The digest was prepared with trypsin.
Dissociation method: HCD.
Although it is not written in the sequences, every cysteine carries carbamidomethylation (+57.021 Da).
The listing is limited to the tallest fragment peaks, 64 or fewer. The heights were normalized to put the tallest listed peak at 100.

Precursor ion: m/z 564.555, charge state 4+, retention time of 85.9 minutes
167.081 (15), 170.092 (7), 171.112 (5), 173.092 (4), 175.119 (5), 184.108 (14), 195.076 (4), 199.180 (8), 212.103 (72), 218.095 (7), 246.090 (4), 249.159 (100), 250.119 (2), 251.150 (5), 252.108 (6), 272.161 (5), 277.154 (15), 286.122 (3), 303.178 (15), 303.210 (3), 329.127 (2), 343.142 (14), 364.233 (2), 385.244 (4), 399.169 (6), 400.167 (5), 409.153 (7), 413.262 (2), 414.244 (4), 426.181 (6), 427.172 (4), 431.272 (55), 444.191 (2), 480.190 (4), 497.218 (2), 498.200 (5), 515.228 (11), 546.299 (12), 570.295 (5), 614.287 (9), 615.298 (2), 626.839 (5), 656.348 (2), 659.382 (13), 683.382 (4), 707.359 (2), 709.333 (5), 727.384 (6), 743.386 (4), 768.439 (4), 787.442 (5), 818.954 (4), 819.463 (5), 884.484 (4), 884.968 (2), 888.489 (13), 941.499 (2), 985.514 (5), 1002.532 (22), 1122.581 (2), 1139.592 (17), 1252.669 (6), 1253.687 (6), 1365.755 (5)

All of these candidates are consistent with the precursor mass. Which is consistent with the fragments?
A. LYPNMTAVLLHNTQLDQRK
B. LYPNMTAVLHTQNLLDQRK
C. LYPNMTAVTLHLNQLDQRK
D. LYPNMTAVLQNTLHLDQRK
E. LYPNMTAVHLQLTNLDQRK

Candidate A: LYPNMTAVLLHNTQLDQRK.

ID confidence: 99%
Annotation:
171.112,int(AV)
173.092,int(TA)
184.108,int(PN-CO)
212.103,int(PN)
218.095,int(NM-CO)
246.090,int(NM)
249.159,a2
251.150,int(LH)
252.108,int(HN)
272.161,int(TAV)
277.154,b2
303.210,y2
343.142,int(PNM)
364.233,int(LLH)
385.244,int(TAVL)
413.262,y3-H2O
414.244,y3-NH3
431.272,y3
444.191,int(PNMT)
515.228,int(PNMTA)
546.299,y4
570.295,y9++
626.839,y10++
659.382,y5
683.382,y11++
768.439,y13++
787.442,y6
818.954,y14++
819.463,y14++ isotope
884.484,y15++
888.489,y7
941.499,y16++
985.514,b9-H2O
1002.532,y8
1139.592,y9
1252.669,y10
1365.755,y11